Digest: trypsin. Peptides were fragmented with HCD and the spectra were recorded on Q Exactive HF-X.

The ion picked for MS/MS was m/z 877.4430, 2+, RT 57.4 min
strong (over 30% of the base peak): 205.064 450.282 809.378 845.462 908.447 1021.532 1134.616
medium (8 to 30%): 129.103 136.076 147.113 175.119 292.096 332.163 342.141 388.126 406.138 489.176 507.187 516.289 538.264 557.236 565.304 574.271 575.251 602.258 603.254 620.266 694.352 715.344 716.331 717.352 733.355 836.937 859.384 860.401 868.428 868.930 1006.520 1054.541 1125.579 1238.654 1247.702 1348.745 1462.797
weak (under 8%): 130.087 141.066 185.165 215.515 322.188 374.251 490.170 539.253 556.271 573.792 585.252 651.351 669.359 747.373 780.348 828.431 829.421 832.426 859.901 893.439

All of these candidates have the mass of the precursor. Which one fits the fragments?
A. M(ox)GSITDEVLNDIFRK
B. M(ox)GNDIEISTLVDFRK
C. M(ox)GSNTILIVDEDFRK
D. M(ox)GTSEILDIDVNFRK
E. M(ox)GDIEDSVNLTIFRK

The answer is C. The matched b and y ions number 5 for A, 4 for B, 17 for C, 4 for D and 3 for E.

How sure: confident
What each peak is: 129.103 = y1-H2O, 130.087 = y1-NH3, 141.066 = b2-CH4SO, 147.113 = y1, 205.064 = b2, 292.096 = b3, 342.141 = b4-CH4SO, 388.126 = b4-H2O, 406.138 = b4, 450.282 = y3, 489.176 = b5-H2O, 507.187 = b5, 556.271 = b6-CH4SO, 565.304 = y4, 602.258 = b6-H2O, 620.266 = b6, 669.359 = b7-CH4SO, 694.352 = y5, 715.344 = b7-H2O, 716.331 = b7-NH3, 733.355 = b7, 809.378 = y6, 828.431 = b8-H2O, 829.421 = b8-NH3, 868.930 = parent-NH3 2+, 908.447 = y7, 1021.532 = y8, 1125.579 = b11-CH4SO, 1134.616 = y9, 1247.702 = y10, 1348.745 = y11, 1462.797 = y12